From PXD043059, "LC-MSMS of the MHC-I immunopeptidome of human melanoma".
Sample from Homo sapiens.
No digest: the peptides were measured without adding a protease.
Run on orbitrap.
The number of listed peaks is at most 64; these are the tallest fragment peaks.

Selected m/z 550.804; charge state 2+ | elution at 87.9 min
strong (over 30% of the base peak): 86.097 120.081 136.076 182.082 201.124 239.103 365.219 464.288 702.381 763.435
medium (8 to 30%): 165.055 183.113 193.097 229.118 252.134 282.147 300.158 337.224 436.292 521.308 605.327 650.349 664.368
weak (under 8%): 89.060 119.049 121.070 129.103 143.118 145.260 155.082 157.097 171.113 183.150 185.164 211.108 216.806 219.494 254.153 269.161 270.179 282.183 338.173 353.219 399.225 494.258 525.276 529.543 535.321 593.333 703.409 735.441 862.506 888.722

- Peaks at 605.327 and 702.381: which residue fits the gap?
  For a gap of 97.054, the match is proline (P), with residue mass 97.053.

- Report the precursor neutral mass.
  Subtract 1.00728 from the m/z and multiply the result by 2: 1099.593 Da.

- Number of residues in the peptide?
  It has 11 residues.

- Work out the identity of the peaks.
  182.082 y1 +Y
239.103 y2 +G
338.173 y3 +V
605.327 y6 +PGL
702.381 y7 +P
229.118 b2 +EV
300.158 b3 +A
399.225 b4 +V
593.333 b6 +PP
650.349 b7 +G
763.435 b8 +L
862.506 b9 +V
211.108 b2-H2O
282.147 b3-H2O
201.124 a2
735.441 a8
129.103 int VG-CO
143.118 int VA-CO
155.082 int PG
157.097 int VG
171.113 int VA
252.134 int PPG
270.179 int VAV
365.219 int AVPP
464.288 int PPGLV
521.308 int PPGLVG
86.097 immonium L/I
136.076 immonium Y

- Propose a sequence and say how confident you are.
  EVAVPPGLVGY (confident)

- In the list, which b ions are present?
  b2, b3, b4, b6, b7, b8 and b9.